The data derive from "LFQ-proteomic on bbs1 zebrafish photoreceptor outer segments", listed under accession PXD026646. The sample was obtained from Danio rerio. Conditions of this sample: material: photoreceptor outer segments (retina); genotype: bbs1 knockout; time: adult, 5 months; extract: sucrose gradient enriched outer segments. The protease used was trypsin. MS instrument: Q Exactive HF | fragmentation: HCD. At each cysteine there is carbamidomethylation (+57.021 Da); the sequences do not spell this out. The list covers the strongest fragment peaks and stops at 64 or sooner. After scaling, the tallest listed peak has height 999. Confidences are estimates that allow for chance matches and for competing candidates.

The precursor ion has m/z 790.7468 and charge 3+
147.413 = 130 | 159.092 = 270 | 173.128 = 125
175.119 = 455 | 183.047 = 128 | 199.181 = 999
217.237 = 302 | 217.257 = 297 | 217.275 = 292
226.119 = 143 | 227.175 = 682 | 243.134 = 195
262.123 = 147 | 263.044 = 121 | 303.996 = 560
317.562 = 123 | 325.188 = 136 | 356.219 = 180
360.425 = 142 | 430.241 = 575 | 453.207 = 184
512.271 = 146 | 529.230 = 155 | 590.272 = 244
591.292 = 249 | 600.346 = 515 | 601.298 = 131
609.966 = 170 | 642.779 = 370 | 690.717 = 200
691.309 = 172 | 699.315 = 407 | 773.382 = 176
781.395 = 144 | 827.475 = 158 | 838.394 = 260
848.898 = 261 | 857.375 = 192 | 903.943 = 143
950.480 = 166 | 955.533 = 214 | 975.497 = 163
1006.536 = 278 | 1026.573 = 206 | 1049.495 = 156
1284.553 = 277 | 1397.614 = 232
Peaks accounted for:
* 175.119 = y1
* 430.241 = y4
* 600.346 = y6
* 827.475 = y8
* 955.533 = y9
* 1026.573 = y10
* 601.298 = b6
Proposed peptides:
1. FPAVGEPNIQQYAQNLGLPASR (confidence 90%)
Molecular formula: C106H164N30O32 | Share of listed intensity explained: 19% | Backbone bonds with an ion: 7 of 21 | Residues the ladder does not order: F1-E6, P7-Y12, N15-L16, G17-L18, P19-S21